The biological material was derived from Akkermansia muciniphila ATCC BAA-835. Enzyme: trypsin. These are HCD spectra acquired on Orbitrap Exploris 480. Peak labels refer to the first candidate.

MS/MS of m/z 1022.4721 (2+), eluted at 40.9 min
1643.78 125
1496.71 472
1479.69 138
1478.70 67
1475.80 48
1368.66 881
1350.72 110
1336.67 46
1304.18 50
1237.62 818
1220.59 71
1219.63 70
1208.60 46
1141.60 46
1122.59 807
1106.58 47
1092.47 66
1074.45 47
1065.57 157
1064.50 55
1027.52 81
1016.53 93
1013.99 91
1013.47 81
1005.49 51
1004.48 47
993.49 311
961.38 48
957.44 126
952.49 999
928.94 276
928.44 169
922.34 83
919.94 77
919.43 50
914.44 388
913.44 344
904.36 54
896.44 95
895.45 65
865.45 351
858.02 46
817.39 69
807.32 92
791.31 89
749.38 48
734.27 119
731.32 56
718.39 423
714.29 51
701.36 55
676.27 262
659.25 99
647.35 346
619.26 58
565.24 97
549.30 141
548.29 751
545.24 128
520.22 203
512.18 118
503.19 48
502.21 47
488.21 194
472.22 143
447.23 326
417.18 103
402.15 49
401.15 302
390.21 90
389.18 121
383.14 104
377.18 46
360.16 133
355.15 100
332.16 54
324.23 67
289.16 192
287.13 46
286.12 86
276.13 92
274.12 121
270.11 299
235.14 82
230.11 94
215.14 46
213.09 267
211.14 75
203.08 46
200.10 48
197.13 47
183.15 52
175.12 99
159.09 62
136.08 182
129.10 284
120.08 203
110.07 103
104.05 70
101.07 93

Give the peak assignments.
| m/z | ion |
|---|---|
| 952.49 | y(10) |
| 1368.66 | y(14) |
| 1237.62 | y(13) |
| 1122.59 | y(12) |
| 548.29 | y(6) |
| 1496.71 | y(15) |
| 718.39 | y(8) |
| 865.45 | y(9) |
| 647.35 | y(7) |
| 447.23 | y(5) |
| 401.15 | b(4) |
| 270.11 | internal GPD |
| 928.94 | y(18)++ isotope |
| 213.09 | internal PD |
| 676.27 | b(6) |
| 120.08 | Imm-F |
| 488.21 | internal PDFQ |
| 289.16 | y(3) |
| 928.44 | y(18)++ |
| 1065.57 | y(11) |
| 1479.69 | y(15)-NH3 |
| 360.16 | internal PDF |
| 1643.78 | y(16) |
| 383.14 | b(4)-H2O |
| 417.18 | internal GPDF |
| 175.12 | y(1) |
| 659.25 | b(6)-NH3 |
| 101.07 | Imm-Q |
| 276.13 | internal FQ |
| 807.32 | b(7) |
| 390.21 | y(4) |
| 286.12 | b(3) |
| 922.34 | b(8) |
| 1013.47 | precursor-H2O++ |
| 919.94 | y(18)-NH3++ |
| 1220.59 | y(13)-NH3 |
| 104.05 | Imm-M |
| 1478.70 | y(15)-H2O |
| 619.26 | internal PDFQM |
| 701.36 | y(8)-NH3 |
| 919.43 | y(18)-H2O++ |
| 1074.45 | b(10)-H2O |

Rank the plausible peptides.
MGPDFQMDGLSFAVTGTGGR
Probability: 0.99

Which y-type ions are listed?
y1, y3, y4, y5, y6, y7, y8, y9, y10, y11, y12, y13, y14, y15, y16 and y18.